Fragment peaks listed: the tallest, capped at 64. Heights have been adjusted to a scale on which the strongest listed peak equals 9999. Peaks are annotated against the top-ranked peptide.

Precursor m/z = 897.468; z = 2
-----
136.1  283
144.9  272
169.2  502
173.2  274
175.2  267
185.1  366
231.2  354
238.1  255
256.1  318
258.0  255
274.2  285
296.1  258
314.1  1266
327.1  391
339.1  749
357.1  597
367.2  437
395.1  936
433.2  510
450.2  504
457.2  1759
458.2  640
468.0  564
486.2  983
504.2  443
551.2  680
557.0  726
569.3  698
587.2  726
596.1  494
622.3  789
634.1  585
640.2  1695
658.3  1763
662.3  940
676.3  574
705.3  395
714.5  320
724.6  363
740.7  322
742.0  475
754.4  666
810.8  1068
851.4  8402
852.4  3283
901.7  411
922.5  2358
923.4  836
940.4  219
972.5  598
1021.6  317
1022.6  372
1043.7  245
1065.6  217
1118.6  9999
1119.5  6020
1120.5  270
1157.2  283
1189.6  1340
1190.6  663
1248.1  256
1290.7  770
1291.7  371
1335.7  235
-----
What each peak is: 173.2 b2, 256.1 b3-H2O, 274.2 b3, 357.1 b4-H2O, 457.2 y5, 458.2 y5 13C, 486.2 b5-H2O, 504.2 b5, 569.3 y6-NH3, 587.2 b6-H2O, 640.2 y7-NH3, 658.3 b7-H2O, 676.3 b7, 754.4 y8, 851.4 y9, 852.4 y9 13C, 922.5 y10, 923.4 y10 13C, 1021.6 y11, 1022.6 b11-H2O, 1118.6 y12, 1119.5 y12 13C, 1189.6 y13, 1290.7 y14, 1291.7 y14 13C
Best match: TATTETAPVAPPAEPAAAK
Match confidence: 99%
Molecular formula: C78H128N20O28
Backbone bonds with an ion: 10 of 18
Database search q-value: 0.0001
Organism: Xenopus laevis
Precursor neutral mass: 1792.921 Da
Order not fixed by the main ion series: T1-A2, T4-E5, P12-E14, P15-K19

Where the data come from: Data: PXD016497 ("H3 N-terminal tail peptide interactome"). The sample originates from Xenopus laevis. The sample: material: egg extract; extract: biotinylated H3.3 N-terminal tail peptide pull-down, streptavidin beads. Digestion enzyme: trypsin. Spectra from Orbitrap Fusion, fragmentation method HCD. Fragments were measured at unit resolution, so match them within 0.5 m/z.